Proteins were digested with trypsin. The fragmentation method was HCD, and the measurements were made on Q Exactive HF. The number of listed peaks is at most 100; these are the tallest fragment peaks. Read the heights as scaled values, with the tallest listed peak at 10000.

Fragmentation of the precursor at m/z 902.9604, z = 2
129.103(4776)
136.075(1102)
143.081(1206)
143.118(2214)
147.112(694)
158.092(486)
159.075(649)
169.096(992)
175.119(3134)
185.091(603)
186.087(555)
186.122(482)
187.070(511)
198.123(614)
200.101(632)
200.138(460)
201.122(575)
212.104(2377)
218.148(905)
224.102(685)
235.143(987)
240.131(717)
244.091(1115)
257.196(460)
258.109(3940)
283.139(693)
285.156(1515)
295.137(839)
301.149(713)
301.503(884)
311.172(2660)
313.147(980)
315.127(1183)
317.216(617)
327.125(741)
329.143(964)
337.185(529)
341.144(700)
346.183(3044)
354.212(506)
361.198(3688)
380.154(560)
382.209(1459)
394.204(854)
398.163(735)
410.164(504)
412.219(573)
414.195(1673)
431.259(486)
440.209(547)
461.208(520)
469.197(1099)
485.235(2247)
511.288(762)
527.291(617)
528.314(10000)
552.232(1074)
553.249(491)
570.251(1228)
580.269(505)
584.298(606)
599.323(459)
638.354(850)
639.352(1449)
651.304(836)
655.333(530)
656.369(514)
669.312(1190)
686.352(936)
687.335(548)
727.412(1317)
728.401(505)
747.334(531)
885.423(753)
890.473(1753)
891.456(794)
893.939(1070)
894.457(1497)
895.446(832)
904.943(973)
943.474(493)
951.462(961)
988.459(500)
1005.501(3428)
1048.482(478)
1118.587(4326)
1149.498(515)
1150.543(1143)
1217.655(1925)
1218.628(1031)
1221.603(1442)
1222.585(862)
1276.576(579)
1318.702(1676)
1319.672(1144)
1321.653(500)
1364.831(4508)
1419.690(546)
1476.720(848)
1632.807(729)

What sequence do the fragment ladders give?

The precursor m/z of 902.9604 at charge 2+ translates to a neutral mass of 1803.906 Da.

y-ion ladder, read starting at the C-terminus, from H2O plus a proton (19.018):
y1 147.112: +128.094 = K
y2 218.148: +71.036 = A
y3 317.216: +99.068 = V
y4 431.259: +114.043 = N
y5 528.314: +97.055 = P
y6 656.369: +128.055 = Q
y7 727.412: +71.043 = A
y8 890.473: +163.061 = Y
y9 1005.501: +115.028 = D
y10 1118.587: +113.086 = L/I
y11 1217.655: +99.068 = V
y12 1318.702: +101.047 = T
Spacing between the final y ion and MH+: 486.21 = an open gap

b ions, from the N-terminus, starting at a proton (1.007):
b2 143.081: +142.074 = tentatively A + A
b3 258.109: +115.028 = D
b4 329.143: +71.034 = A
b? 687.335: +358.192 = an open gap

From b 329.143, y 1318.702 and the neutral mass: 158.08 = a gap consistent with A + S, or G + T

Result: [142.074 Da]DA[158.08 Da]TVLDYAQPNVAK, incomplete where a mass is shown. L = Leu or Ile.

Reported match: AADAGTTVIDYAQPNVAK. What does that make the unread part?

AA accounts for the 142.074 gap (calc. 142.074).
GT accounts for the 158.08 gap (calc. 158.069).
Whole peptide: calculated 1803.900 Da, measured 1803.906.

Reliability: 99%
Marked peaks:
528.314,y5
129.103,y1-H2O
1118.587,y10
258.109,b3
1005.501,y9
311.172,int. PNV
1217.655,y11
890.473,y8
1318.702,y12
285.156,int. NVA
894.457,p-NH3^2
382.209,int. PNVA
639.352,y6-NH3
727.412,y7
570.251,b7-H2O
143.081,b2
669.312,b8-H2O
244.091,int. DAG
136.075,Y immonium
469.197,b6-H2O
893.939,p-H2O^2
329.143,b4
218.148,y2
511.288,y5-NH3
301.149,a4
147.112,y1
317.216,y3
201.122,y2-NH3
687.335,b8
656.369,y6
988.459,y9-NH3
431.259,y4
200.138,y2-H2O